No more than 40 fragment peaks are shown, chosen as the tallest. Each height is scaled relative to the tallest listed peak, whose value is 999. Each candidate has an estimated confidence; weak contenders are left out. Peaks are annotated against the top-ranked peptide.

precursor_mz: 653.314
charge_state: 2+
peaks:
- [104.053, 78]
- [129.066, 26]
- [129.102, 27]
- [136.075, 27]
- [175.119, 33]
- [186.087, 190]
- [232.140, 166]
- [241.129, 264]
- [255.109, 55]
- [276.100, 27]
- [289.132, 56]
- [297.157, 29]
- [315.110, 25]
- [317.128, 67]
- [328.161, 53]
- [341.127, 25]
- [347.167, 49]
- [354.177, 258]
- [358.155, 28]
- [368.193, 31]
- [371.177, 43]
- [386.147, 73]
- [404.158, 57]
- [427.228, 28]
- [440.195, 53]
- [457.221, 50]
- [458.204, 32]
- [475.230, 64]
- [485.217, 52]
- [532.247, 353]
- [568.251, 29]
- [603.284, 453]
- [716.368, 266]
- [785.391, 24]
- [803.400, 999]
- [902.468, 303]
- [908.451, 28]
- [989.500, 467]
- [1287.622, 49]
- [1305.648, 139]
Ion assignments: 104.05 = Imm-M; 129.07 = b(2)+; 175.12 = y(1)+; 186.09 = b(3)+; 232.14 = y(2)+; 276.10 = int. GMS; 289.13 = a(4)+; 317.13 = b(4)+; 347.17 = y(3)+; 386.15 = b(5)-H2O+; 404.16 = b(5)+; 475.23 = y(4)+; 485.22 = b(6)-H2O+; 532.25 = y(5)+; 603.28 = y(6)+; 716.37 = y(7)+; 785.39 = y(8)-H2O+; 803.40 = y(8)+; 902.47 = y(9)+; 989.50 = y(10)+
Interpretation: AGGMSVSLAGQDGR (secure)
Modifications: none
Chemical formula: C51H88N18O20S
Calculated monoisotopic mass: 1304.6143 Da
Precursor neutral mass: 1304.613 Da

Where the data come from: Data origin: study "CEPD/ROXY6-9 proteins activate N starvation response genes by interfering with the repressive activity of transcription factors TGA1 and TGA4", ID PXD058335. Species: Arabidopsis thaliana. Experimental condition: strain: Col-0; material: root; treatment: biotin 150 µM, 1 h; extract: streptavidin pull-down of biotinylated proteins. Cleaved with trypsin. Which instrument? Q Exactive HF. Fragment m/z values are singly charged equivalents where a charge could be assigned, and as recorded otherwise.